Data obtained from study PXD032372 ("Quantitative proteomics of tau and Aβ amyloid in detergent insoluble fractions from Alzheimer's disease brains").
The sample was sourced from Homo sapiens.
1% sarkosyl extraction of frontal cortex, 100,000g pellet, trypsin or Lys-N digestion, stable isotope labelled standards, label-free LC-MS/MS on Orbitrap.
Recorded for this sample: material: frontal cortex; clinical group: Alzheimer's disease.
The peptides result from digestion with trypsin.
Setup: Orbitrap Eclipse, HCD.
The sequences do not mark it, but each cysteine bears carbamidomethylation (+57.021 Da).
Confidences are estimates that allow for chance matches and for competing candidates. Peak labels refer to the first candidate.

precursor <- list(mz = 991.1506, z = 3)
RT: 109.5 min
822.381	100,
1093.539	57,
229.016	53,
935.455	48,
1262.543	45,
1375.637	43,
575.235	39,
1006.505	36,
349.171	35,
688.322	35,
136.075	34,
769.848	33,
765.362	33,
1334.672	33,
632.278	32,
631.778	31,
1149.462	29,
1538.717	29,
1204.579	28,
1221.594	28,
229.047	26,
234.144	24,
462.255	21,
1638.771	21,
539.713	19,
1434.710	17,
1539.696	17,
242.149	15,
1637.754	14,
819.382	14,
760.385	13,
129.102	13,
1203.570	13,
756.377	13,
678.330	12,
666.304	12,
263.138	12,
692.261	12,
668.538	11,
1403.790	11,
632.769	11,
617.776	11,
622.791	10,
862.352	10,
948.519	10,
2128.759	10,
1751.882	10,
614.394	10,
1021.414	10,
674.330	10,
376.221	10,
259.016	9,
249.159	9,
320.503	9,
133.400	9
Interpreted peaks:
y2+ +SK	234.144
y3+ +D	349.171
y4+ +I	462.255
y6+ +SE	678.330
y7+ +S	765.362
y8+ +G	822.381
y9+ +L	935.455
y10+ +A	1006.505
y11+ +S	1093.539
y12+ +Q	1221.594
y13+ +I	1334.672
b5+	692.261
b7+ +GL	862.352
b9++ +TD	539.713
b10+ +A	1149.462
b10++	575.235
b11+ +L	1262.543
b11++	631.778
b12+ +L	1375.637
b12++	688.322
b13+ +Y	1538.717
b13++	769.848
b14+ +V	1637.754
b14++	819.382
y1-H2O+	129.102
y12-H2O+	1203.570
y12-NH3+	1204.579
int. IQ	242.149
int. YV	263.138
int. LYV	376.221
immonium Y	136.075
b11++ 13C	632.278
b14+ 13C	1638.771
Shortlist:
* MRECDGLTDALLYVIQSALGSSEIDSK - high, 99%
Modified residues: only the fixed ones
Intensity explained: 76%
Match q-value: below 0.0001
Protein: Catenin delta-2 (CTNND2, Q9UQB3)
Location: 733-759
Protein's organism: Homo sapiens
Precursor neutral mass: 2970.430 Da